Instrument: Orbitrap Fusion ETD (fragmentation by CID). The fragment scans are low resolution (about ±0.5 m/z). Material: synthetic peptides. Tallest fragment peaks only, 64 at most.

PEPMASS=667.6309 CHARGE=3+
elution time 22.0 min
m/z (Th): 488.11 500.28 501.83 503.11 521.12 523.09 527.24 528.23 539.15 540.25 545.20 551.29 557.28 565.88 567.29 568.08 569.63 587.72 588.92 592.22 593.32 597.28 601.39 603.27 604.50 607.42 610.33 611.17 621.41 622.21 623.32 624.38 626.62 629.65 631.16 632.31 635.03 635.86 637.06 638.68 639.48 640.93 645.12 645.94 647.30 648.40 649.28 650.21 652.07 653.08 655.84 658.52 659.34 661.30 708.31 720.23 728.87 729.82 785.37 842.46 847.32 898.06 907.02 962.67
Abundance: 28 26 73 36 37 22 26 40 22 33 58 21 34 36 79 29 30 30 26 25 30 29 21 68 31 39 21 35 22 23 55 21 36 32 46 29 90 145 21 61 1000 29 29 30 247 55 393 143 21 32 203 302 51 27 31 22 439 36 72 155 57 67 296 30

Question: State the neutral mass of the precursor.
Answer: 1999.871 Da, i.e. (m/z − 1.00728) × 3.

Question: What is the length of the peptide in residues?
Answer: Its length is 16 residues.

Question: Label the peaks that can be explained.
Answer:
647.30  y10++
728.87  y11++
842.46  y13++
907.02  y14++
545.20  b5
708.31  b6

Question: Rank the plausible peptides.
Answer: STENLYYQHQSENTMR, 0.99